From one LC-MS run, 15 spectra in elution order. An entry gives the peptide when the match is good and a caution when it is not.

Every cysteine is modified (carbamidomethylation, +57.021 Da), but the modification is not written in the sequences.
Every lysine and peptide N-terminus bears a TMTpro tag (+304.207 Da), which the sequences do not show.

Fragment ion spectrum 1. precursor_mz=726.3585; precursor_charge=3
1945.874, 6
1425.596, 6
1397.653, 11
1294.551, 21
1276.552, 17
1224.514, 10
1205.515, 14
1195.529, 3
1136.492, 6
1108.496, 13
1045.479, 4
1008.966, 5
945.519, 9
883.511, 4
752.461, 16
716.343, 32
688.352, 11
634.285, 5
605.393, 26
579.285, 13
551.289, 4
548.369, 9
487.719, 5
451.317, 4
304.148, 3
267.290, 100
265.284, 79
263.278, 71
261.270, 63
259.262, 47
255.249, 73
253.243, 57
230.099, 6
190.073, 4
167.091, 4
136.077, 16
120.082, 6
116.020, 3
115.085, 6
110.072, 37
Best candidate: CNHPCYSAMFGPK
P(correct): 0.99
Intensity explained: 31%
Neutral mass: 2176.054 Da
Ion assignments: 451.317 -> y(1), 548.369 -> y(2), 605.393 -> y(3), 752.461 -> y(4), 883.511 -> y(5), 579.285 -> b(2), 716.343 -> b(3), 1136.492 -> b(6), 1294.551 -> b(8), 1425.596 -> b(9), 1205.515 -> b(7)-18, 1276.552 -> b(8)-18, 551.289 -> a(2), 688.352 -> a(3), 1108.496 -> a(6), 110.072 -> immonium H, 120.082 -> immonium F, 136.077 -> immonium Y

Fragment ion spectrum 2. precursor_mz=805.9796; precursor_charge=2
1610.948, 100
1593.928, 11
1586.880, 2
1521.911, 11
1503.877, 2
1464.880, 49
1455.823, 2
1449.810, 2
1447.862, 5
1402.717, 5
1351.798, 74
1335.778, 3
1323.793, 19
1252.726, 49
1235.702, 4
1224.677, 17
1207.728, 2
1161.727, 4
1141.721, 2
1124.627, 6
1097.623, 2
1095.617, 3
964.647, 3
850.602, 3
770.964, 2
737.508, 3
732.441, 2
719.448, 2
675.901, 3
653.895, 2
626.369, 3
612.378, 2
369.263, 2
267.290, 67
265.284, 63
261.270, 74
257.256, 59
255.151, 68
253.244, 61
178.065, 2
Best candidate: KLNCQVIGA
P(correct): 0.99
Intensity explained: 38%
Neutral mass: 1609.945 Da
Ion assignments: 737.508 -> b(1), 850.602 -> b(2), 964.647 -> b(3), 1252.726 -> b(5), 1351.798 -> b(6), 1464.880 -> b(7), 1521.911 -> b(8), 1235.702 -> b(5)-17, 1447.862 -> b(7)-17, 1503.877 -> b(8)-18, 1610.948 -> prec

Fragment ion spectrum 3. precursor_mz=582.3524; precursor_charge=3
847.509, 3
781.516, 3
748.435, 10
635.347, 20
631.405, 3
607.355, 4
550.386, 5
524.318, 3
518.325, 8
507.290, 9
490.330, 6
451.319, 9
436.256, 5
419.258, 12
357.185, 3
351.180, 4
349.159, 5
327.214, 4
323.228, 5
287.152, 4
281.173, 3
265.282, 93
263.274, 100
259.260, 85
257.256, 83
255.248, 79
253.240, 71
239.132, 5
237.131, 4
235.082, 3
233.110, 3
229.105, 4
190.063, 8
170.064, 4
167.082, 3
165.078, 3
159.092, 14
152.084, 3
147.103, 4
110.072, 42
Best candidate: MAQLVPNHVK
P(correct): 0.80
Next best: other (prob. 0.20)
Neutral mass: 1744.035 Da
Ion assignments: 451.319 -> y(1), 550.386 -> y(2), 436.256 -> b(1), 507.290 -> b(2), 635.347 -> b(3), 748.435 -> b(4), 847.509 -> b(5), 607.355 -> a(3), 110.072 -> immonium H

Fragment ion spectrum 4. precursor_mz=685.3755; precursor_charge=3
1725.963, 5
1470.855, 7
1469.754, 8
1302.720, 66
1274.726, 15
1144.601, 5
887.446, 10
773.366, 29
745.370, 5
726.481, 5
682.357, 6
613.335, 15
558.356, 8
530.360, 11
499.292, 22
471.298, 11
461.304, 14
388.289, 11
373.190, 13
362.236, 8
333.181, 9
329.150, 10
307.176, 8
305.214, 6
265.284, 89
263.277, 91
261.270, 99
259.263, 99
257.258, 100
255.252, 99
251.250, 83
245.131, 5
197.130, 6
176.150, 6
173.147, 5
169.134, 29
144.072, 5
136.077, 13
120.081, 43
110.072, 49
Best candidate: GHNCPKPVLNFY
P(correct): 0.99
Intensity explained: 28%
Source protein: Probable ATP-dependent RNA helicase DDX5 (Ddx5, G3HCT4)
Neutral mass: 2053.105 Da
Ion assignments: 329.150 -> y(2), 362.236 -> b(1), 499.292 -> b(2), 613.335 -> b(3), 307.176 -> b(3)(2+), 773.366 -> b(4), 1302.720 -> b(6), 1725.963 -> b(10), 471.298 -> a(2), 745.370 -> a(4), 1274.726 -> a(6), 726.481 -> internal PKPV, 110.072 -> immonium H, 120.081 -> immonium F, 136.077 -> immonium Y, 305.214 -> whole tag

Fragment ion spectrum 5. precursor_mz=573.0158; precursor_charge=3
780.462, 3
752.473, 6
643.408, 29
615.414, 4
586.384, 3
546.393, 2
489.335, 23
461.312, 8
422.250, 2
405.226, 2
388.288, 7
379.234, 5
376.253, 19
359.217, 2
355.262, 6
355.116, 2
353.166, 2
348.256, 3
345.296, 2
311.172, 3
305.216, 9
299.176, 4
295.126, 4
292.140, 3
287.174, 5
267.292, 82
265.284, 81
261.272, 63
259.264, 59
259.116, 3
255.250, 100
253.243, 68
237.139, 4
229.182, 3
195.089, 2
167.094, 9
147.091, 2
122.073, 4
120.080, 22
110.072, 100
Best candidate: ALPGHLKPFE
P(correct): 0.70
Next best: other (prob. 0.30)
Neutral mass: 1716.026 Da
Ion assignments: 295.126 -> y(2), 376.253 -> b(1), 489.335 -> b(2), 586.384 -> b(3), 643.408 -> b(4), 780.462 -> b(5), 348.256 -> a(1), 615.414 -> a(4), 752.473 -> a(5), 292.140 -> internal PGH, 110.072 -> immonium H, 120.080 -> immonium F

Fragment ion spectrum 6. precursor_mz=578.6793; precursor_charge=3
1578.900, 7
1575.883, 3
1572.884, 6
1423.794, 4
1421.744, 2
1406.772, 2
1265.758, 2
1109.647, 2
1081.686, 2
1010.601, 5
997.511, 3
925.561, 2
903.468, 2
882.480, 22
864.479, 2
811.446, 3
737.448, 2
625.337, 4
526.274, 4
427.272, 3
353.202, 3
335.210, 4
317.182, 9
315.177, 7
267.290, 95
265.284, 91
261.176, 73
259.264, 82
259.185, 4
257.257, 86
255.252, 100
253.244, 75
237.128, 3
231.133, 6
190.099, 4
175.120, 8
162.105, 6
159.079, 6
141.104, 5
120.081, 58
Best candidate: KDASVVGFFR
P(correct): 0.90
Intensity explained: 14%
Neutral mass: 1733.016 Da
Ion assignments: 175.120 -> y(1), 526.274 -> y(4), 625.337 -> y(5), 811.446 -> y(7), 882.480 -> y(8), 997.511 -> y(9), 1010.601 -> b(4), 1265.758 -> b(7), 864.479 -> y(8)-18, 120.081 -> immonium F

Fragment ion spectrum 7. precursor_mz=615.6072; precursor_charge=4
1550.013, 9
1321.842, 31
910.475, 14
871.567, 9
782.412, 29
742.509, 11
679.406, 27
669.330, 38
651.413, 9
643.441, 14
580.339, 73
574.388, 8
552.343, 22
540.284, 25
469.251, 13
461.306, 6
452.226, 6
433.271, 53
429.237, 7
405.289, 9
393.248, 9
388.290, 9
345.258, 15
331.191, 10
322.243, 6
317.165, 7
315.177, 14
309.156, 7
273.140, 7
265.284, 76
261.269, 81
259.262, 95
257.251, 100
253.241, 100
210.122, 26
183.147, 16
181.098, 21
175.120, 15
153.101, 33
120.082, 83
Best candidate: QFVPIKVEQIEAGT(-18.01)PGR
P(correct): 0.85
Next best: other (prob. 0.15)
Intensity explained: 41%
Neutral mass: 2458.400 Da
Ion assignments: 175.120 -> y(1), 469.251 -> y(5), 540.284 -> y(6), 669.330 -> y(7), 782.412 -> y(8), 910.475 -> y(9), 433.271 -> b(1), 580.339 -> b(2), 679.406 -> b(3), 1321.842 -> b(6), 452.226 -> y(5)-17, 552.343 -> a(2), 651.413 -> a(3), 309.156 -> internal AGT(-18.01)P, 643.441 -> internal PIK, 742.509 -> internal VPIK, 120.082 -> immonium F

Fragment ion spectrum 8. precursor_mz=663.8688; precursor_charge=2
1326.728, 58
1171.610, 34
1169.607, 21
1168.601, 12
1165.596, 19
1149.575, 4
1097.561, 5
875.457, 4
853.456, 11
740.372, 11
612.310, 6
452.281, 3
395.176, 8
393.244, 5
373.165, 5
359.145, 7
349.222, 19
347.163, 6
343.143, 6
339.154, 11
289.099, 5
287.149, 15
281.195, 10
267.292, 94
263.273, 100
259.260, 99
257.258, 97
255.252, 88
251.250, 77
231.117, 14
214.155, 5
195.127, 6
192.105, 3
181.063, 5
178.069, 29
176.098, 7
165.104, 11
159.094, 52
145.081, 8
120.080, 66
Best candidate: none found
Neutral mass: 1325.723 Da

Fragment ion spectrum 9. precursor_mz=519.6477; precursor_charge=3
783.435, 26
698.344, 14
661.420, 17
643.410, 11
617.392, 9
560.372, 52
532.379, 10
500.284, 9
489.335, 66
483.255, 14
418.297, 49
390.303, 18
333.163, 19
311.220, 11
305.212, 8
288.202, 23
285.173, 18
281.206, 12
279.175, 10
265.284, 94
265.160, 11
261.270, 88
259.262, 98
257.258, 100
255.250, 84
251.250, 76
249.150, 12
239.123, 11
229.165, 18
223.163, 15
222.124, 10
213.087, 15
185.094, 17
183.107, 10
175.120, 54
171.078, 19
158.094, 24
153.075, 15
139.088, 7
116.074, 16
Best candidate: IAATILT(-18.01)SPDLR
P(correct): 0.55
Next best: IAATILTS(-18.01)PDLR (prob. 0.35)
Localization is not certain.
Neutral mass: 1555.921 Da
Ion assignments (best match): 175.120 -> y(1), 288.202 -> y(2), 500.284 -> y(4), 783.435 -> y(7), 418.297 -> b(1), 489.335 -> b(2), 560.372 -> b(3), 661.420 -> b(4), 158.094 -> y(1)-17, 483.255 -> y(4)-17, 643.410 -> b(4)-18, 390.303 -> a(1), 532.379 -> a(3), 305.212 -> whole tag

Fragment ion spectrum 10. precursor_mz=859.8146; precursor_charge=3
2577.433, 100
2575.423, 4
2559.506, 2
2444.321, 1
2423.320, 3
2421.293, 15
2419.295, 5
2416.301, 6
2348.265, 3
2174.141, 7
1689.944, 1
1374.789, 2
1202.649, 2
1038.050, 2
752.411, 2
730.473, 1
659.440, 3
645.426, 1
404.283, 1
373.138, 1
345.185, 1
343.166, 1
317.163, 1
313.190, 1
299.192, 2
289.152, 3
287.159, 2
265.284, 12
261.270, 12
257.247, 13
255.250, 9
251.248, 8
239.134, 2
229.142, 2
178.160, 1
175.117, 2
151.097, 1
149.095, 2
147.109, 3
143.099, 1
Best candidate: VVGVAASGEEISTRPFQLVTGR
P(correct): 0.90
Intensity explained: 49%
Neutral mass: 2576.422 Da
Ion assignments: 175.117 -> y(1), 1374.789 -> y(12), 752.411 -> y(13)(2+), 1038.050 -> y(20)(2+), 2174.141 -> y(21), 404.283 -> b(1), 659.440 -> b(4), 730.473 -> b(5), 2577.433 -> prec

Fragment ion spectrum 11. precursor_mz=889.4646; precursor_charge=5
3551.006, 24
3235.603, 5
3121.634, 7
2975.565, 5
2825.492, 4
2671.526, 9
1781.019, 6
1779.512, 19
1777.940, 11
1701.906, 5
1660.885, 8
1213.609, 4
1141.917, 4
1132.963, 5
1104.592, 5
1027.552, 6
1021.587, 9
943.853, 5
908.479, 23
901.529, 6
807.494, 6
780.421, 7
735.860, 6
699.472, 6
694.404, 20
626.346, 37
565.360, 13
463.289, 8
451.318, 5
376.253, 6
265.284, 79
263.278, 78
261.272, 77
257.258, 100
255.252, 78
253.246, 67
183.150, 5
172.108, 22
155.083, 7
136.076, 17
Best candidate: SDAKVMDGYENIIVHTCNYDTWITSIIENK as its M+1 isotope
P(correct): 0.55
Next best: other (prob. 0.45)
Neutral mass: 4442.287 Da (M+1 peak)
Ion assignments: 451.318 -> y(1), 565.360 -> y(2), 694.404 -> y(3), 807.494 -> y(4), 136.076 -> immonium Y

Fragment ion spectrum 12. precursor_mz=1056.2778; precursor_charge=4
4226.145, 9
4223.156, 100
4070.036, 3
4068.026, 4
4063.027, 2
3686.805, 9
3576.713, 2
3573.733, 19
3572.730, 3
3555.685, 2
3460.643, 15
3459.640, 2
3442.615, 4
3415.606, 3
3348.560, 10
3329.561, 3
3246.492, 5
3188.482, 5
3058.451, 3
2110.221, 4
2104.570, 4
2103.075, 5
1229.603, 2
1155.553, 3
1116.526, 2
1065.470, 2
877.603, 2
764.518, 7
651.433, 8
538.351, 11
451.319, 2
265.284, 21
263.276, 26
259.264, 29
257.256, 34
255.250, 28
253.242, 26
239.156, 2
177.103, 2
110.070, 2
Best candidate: VLTVDARNHGDSPHSPDASYEAM(+15.99)SQDIQDLLSK as its M+1 isotope
P(correct): 0.40
Next best: VLTVDARN(+0.98)HGDSPHSPDASYEAM(+15.99)SQDIQDLLSK (prob. 0.10); VLTVDARNHGDSPHSPDASYEAM(+15.99)SQ(+0.98)DIQDLLSK (prob. 0.05); VLTVDARNHGDSPHSPDASYEAM(+15.99)SQDIQ(+0.98)DLLSK (prob. 0.05); other (prob. 0.40)
The extra dalton could be deamidation or an isotope peak.
Neutral mass: 4221.082 Da (M+1 peak)
Ion assignments (best match): 451.319 -> y(1), 538.351 -> y(2), 651.433 -> y(3), 764.518 -> y(4), 110.070 -> immonium H

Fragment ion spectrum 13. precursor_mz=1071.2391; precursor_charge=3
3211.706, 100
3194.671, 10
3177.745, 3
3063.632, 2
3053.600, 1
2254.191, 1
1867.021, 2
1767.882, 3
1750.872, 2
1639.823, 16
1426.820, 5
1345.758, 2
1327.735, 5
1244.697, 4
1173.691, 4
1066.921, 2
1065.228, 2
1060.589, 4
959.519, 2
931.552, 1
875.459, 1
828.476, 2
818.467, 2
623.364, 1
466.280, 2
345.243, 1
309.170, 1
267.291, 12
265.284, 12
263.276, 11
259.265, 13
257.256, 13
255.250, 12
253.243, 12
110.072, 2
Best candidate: LNATNIELATVQPGQNFHMFTKE
P(correct): 0.90
Intensity explained: 58%
Source protein: Proteasome subunit alpha type (Psma5, A0A061IPM3)
Neutral mass: 3210.695 Da
Ion assignments: 828.476 -> y(4), 959.519 -> y(5), 1639.823 -> y(11), 1767.882 -> y(12), 818.467 -> b(5), 931.552 -> b(6), 1060.589 -> b(7), 1173.691 -> b(8), 1244.697 -> b(9), 1345.758 -> b(10), 1750.872 -> y(12)-17, 1327.735 -> b(10)-18, 1426.820 -> b(11)-18, 1065.228 -> prec-18(3+), 3211.706 -> prec, 110.072 -> immonium H

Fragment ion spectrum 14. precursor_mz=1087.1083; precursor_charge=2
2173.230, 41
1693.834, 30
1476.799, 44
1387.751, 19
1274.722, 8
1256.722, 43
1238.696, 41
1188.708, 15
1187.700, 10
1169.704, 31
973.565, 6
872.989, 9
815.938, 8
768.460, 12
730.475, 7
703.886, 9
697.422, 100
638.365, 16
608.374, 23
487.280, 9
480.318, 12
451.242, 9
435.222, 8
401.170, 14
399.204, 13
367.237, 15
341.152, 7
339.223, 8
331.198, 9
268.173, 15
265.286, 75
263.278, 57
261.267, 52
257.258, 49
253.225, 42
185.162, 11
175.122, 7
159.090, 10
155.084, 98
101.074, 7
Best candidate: LALQQDLTSMAPGLVIQA
P(correct): 0.80
Next best: other (prob. 0.20)
Neutral mass: 2172.202 Da
Ion assignments: 331.198 -> y(3), 697.422 -> y(7), 768.460 -> y(8), 730.475 -> b(4), 973.565 -> b(6), 1187.700 -> b(8), 1274.722 -> b(9), 1476.799 -> b(11), 1256.722 -> b(9)-18, 1387.751 -> b(10)-18, 2173.230 -> prec, 480.318 -> internal PGLVI, 608.374 -> internal PGLVIQ

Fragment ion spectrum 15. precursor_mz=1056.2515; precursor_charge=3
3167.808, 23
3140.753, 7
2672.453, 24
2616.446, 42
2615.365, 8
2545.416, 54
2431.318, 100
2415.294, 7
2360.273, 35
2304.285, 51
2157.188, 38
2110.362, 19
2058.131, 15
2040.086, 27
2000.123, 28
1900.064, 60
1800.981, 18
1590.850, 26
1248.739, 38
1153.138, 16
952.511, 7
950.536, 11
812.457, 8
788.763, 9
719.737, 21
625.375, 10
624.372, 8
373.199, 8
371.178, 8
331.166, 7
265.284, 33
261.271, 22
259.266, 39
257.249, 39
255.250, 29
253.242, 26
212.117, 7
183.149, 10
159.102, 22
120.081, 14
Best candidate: GENPNKPMNPLVTGVFGAIAGAASVF
P(correct): 0.60
Next best: other (prob. 0.40)
Neutral mass: 3165.733 Da
Ion assignments: 1248.739 -> b(6), 1590.850 -> b(9), 1800.981 -> b(11), 1900.064 -> b(12), 950.536 -> b(12)(2+), 2058.131 -> b(14), 2157.188 -> b(15), 2304.285 -> b(16), 2545.416 -> b(19), 2616.446 -> b(20), 2040.086 -> b(14)-18, 2415.294 -> b(18)-17, 120.081 -> immonium F

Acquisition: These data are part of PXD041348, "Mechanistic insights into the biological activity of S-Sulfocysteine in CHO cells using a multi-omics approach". The sample was taken from Cricetulus griseus. The sample: run type: fraction series; strain: CHO-K1 GS; material: cells; extract: tryptic peptides, high pH reversed-phase fraction; fraction: fraction 4. The proteins had been digested by trypsin. Instrument of acquisition: timsTOF Pro.